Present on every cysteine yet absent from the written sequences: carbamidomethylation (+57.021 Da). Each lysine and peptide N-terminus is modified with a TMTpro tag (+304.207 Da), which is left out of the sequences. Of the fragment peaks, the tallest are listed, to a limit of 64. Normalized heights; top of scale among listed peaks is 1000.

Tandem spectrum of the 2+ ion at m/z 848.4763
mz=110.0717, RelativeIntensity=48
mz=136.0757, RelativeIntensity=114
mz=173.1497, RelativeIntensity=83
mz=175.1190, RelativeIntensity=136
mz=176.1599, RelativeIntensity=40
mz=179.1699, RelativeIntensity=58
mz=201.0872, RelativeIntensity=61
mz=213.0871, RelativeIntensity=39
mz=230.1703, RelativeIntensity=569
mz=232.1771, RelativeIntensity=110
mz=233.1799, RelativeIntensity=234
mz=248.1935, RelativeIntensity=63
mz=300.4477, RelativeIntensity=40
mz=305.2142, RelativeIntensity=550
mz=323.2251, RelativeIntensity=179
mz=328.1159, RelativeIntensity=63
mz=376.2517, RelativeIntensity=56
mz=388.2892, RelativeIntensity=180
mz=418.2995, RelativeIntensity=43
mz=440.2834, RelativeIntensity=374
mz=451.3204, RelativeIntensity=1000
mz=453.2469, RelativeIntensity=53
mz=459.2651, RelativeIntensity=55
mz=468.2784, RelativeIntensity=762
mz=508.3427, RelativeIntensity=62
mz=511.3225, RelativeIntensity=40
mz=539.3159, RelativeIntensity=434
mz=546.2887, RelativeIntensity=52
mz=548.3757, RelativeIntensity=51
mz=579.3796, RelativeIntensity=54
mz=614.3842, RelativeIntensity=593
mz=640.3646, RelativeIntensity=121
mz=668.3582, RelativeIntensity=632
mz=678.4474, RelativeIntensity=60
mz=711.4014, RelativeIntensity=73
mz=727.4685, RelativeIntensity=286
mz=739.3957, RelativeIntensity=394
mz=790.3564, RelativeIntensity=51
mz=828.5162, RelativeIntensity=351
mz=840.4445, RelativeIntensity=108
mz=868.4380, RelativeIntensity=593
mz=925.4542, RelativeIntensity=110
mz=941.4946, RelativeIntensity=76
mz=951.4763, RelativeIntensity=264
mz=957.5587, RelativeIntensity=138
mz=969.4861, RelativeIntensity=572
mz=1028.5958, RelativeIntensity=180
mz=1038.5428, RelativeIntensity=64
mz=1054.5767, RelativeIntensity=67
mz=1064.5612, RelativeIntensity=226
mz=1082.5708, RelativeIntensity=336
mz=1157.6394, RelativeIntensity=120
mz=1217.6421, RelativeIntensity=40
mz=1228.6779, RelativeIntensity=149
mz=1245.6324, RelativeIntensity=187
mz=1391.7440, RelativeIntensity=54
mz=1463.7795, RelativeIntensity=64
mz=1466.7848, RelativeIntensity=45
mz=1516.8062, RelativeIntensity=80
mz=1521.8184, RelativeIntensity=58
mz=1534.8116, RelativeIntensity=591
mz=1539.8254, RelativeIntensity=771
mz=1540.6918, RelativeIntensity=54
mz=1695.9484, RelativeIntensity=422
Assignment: YAEAETLYK [almost certain]
Mods: only the fixed ones; Elemental formula: C66[13C]14H124N12[15N]4O23; Backbone bonds with an ion: 8 of 8; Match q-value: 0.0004; Taxon: Homo sapiens
Labelled peaks: 136.08 -> imm Y, 201.09 -> int AE, 305.21 -> intact tag, 440.28 -> a1+, 451.32 -> y1+, 468.28 -> b1+, 511.32 -> a2+, 539.32 -> b2+, 614.38 -> y2+, 640.36 -> a3+, 668.36 -> b3+, 711.40 -> a4+, 727.47 -> y3+, 739.40 -> b4+, 828.52 -> y4+, 840.44 -> a5+, 868.44 -> b5+, 941.49 -> a6+, 951.48 -> b6-H2O+, 957.56 -> y5+, 969.49 -> b6+, 1028.60 -> y6+, 1054.58 -> a7+, 1064.56 -> b7-H2O+, 1082.57 -> b7+, 1157.64 -> y7+, 1217.64 -> a8+, 1228.68 -> y8+, 1245.63 -> b8+, 1695.95 -> precursor+

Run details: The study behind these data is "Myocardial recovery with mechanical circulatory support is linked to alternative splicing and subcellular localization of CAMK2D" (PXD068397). Sample: Homo sapiens. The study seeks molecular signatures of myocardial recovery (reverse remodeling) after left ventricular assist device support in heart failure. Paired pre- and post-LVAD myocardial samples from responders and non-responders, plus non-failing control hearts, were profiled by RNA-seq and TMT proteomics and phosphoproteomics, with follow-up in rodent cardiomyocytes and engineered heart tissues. Digested with trypsin. MS used: Q Exactive HF-X. Fragments with a clear isotope pattern were recalculated as singly charged ions.